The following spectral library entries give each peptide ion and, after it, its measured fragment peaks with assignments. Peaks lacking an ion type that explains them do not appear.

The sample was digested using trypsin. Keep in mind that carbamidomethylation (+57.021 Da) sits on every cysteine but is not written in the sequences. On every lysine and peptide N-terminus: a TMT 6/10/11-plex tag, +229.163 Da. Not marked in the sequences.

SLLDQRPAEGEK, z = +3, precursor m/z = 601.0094
141.101 197 internal PA-CO
169.095 199 internal PA
230.172 194 whole tag
289.209 41 a1
317.199 64 b1
430.235 94 y6++
430.285 46 b2
471.781 124 b6++
543.362 39 b3
562.340 130 y3
563.807 42 y8-NH3++
572.319 999 y8++
658.392 844 b4
691.384 49 y4
762.411 126 y5
859.471 384 y6
925.522 90 b6-NH3
Confidence in the match: very strong, 99%